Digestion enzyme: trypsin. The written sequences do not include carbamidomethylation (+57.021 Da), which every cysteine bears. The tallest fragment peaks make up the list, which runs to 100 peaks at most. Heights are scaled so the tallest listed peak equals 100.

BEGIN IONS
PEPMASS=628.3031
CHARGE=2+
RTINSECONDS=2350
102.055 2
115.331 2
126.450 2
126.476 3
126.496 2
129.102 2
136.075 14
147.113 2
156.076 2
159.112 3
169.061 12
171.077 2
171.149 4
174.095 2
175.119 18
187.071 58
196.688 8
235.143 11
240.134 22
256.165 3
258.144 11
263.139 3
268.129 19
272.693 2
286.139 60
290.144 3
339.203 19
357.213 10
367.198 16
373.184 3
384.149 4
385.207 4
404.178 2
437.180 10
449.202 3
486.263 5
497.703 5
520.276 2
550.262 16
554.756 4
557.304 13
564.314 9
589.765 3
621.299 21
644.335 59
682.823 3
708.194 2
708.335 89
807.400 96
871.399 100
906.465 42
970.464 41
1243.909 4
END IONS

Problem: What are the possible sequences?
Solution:
#1 EGVVYSALM[Oxidation]DR: high, 99%

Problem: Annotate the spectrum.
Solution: y1 = 175.119, y2 = 290.144, y3 = 437.180, y4 = 550.262, y5 = 621.299, y6 = 708.335, y7 = 871.399, y8 = 970.464, b2 = 187.071, b3 = 286.139, b4 = 385.207, y3-CH4SO = 373.184, y4-CH4SO = 486.263, y5-CH4SO = 557.304, y6-CH4SO = 644.335, y7-CH4SO = 807.400, y8-CH4SO = 906.465, b2-H2O = 169.061, b3-H2O = 268.129, b4-H2O = 367.198, a1 = 102.055, a3 = 258.144, a4 = 357.213, internal VY-CO = 235.143, internal GVV = 256.165, internal VY = 263.139, imm. Y = 136.075

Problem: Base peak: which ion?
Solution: The ion observed at m/z 871.399 is y7. It represents the last 7 residues (YSALMDR), charge 1+.

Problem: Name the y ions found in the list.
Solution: y1, y2, y3, y4, y5, y6, y7 and y8.

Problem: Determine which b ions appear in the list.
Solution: b2, b3 and b4.

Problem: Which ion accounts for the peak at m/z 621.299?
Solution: m/z 621.299 = y5; the last 5 residues (ALMDR), charge 1+.